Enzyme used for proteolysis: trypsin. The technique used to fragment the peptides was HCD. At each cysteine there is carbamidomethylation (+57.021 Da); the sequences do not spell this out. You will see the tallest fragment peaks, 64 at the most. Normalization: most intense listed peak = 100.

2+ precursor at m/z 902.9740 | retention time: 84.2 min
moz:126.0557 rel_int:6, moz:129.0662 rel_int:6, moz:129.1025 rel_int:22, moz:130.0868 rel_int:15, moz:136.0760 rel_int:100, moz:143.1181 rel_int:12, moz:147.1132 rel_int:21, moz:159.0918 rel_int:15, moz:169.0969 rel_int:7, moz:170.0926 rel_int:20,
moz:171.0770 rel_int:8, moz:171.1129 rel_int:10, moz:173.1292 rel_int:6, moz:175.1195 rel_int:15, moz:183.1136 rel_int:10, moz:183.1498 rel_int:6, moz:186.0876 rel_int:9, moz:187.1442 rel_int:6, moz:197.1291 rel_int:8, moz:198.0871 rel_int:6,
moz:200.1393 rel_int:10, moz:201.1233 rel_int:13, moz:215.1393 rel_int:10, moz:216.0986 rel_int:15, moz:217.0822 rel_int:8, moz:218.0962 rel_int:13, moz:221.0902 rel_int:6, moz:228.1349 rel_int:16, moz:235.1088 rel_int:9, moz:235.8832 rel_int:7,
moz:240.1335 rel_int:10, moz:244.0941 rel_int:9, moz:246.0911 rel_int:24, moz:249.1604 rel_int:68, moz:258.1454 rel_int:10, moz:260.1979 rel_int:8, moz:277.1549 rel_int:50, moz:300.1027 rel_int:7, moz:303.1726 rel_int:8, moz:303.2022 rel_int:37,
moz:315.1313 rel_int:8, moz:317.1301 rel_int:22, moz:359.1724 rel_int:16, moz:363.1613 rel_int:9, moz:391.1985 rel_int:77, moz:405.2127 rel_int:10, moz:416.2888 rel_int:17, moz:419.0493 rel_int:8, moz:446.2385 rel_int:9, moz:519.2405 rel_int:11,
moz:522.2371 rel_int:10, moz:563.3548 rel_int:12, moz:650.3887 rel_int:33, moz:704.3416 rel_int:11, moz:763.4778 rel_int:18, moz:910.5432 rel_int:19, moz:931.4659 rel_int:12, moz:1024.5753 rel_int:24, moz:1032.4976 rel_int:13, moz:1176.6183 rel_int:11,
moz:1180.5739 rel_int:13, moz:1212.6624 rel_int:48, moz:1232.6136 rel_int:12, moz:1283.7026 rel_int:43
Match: YLNMASTNFLSFIGVK
How sure: 99%
Molecular formula: C84H129N19O23S
Calculated monoisotopic mass: 1803.9229 Da
Bonds covered: 12 of 15
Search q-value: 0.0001
Measured neutral mass: 1803.933 Da
Order not shown by the fragments: Y1-L2, S6-T7, G14-V15
Annotation: y1-18 at 129.1025 | y1-17 at 130.0868 | immonium Y at 136.0760 | internal IG-28 at 143.1181 | y1 at 147.1132 | internal IG at 171.1129 | internal LS-28 at 173.1292 | internal LS-18 at 183.1136 | internal TN-18 at 198.0871 | internal LN-28 at 200.1393 | internal LS at 201.1233 | internal TN at 216.0986 | internal NM-28 at 218.0962 | internal LN at 228.1349 | internal SF at 235.1088 | internal NM at 246.0911 | a2 at 249.1604 | b2 at 277.1549 | y3 at 303.2022 | internal NMA at 317.1301 | b3 at 391.1985 | internal SFIG at 405.2127 | y4 at 416.2888 | b4 at 522.2371 | y5 at 563.3548 | y6 at 650.3887 | y7 at 763.4778 | y8 at 910.5432 | y9 at 1024.5753 | y11 at 1212.6624 | y12 at 1283.7026